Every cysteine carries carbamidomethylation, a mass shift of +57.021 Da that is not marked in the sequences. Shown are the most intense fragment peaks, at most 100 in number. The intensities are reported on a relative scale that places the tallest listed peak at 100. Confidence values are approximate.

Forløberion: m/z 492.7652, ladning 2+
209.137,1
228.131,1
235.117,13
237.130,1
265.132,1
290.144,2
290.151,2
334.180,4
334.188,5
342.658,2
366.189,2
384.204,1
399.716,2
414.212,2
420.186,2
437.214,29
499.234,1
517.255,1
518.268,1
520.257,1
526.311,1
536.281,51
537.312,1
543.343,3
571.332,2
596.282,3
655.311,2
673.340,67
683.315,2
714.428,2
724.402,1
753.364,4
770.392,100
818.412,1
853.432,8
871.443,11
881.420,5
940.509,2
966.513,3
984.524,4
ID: ITPHVFDR
Probability: 0.99
Other possibilities: none close
Modifications: none | Monoisotopic mass: 983.5189 Da | Precursor error: -3.1 ppm | Share of listed intensity explained: 86% | Cleavages seen: 6 of 7 | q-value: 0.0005 | Protein: protein O-GlcNAc transferase (CCNA_01164, A0A0H3C799) | Protein's organism: Caulobacter vibrioides | Measured neutral mass: 983.516 Da
Fragment matches: 290.144 -> y2, 437.214 -> y3, 536.281 -> y4, 673.340 -> y5, 770.392 -> y6, 871.443 -> y7, 420.186 -> y3-NH3, 518.268 -> y4-H2O, 753.364 -> y6-NH3, 853.432 -> y7-H2O, 984.524 -> prec, 235.117 -> internal PH, 334.188 -> internal PHV, 384.204 -> internal HVF, 596.282 -> internal PHVFD

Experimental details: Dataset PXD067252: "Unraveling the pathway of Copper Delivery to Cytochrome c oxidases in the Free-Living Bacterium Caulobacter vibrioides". The biological material was derived from Caulobacter vibrioides NA1000. Sample details: strain: NA1000; material: whole cells. Protease used: trypsin. Which instrument? timsTOF Pro.